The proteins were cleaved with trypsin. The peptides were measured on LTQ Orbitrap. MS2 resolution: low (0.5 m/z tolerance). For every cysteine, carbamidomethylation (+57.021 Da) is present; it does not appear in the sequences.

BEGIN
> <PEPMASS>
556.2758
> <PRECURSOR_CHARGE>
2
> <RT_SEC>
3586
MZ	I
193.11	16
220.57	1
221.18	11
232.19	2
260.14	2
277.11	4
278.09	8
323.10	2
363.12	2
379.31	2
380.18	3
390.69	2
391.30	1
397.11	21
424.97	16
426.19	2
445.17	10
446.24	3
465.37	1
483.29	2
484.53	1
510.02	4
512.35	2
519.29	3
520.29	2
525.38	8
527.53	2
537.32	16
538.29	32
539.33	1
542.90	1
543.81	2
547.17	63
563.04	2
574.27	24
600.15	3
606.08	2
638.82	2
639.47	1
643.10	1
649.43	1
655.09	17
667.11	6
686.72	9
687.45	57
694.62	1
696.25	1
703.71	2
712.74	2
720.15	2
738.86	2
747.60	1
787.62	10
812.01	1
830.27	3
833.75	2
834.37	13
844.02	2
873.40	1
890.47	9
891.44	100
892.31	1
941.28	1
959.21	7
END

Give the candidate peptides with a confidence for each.
  GYGFIEYEK(+6.02) (99%)

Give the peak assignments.
891.44	y7+
547.17	p-H2O++
687.45	y5+
538.29	b5+
574.27	y4+
397.11	a4+
193.11	a2+
424.97	b4+
834.37	y6+
221.18	b2+
445.17	y3+
278.09	b3+
959.21	b8+
667.11	b6+
830.27	b7+
539.33	b5+ iso1
892.31	y7+ iso1

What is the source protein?
Poly(U)-binding-splicing factor PUF60 (Puf60, Q3UEB3), residues 273 to 281.

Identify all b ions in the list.
b2, b3, b4, b5, b6, b7 and b8.

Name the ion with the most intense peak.
The ion y7+ accounts for m/z 891.44: the last 7 residues (GFIEYEK), charge 1+.